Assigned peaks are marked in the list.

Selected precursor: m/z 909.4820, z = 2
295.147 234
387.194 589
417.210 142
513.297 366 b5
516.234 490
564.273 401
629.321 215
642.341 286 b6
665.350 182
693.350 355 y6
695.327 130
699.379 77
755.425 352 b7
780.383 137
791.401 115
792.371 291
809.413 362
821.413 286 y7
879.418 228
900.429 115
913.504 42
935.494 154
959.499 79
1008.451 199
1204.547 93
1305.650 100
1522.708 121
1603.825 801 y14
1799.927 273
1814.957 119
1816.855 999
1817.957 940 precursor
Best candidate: TLQGLEIELQSQLSMK
Confidence: moderate
Next best: TIQGLEIELQSQLSMK [very low]

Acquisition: The sample was obtained from Neocapritermes taracua. The study determines the structure of the native blue laccase BP76 that termite workers store externally for suicidal colony defence. A single LC-MS/MS run of digested purified protein was used to characterise the modification product of a K189–C292 crosslink and to confirm suspected sequence mutations. Recorded for this sample: material: purified blue laccase BP76 protein; extract: LysC and trypsin digest. Protease for the digest: trypsin. Spectra were acquired on timsTOF SCP.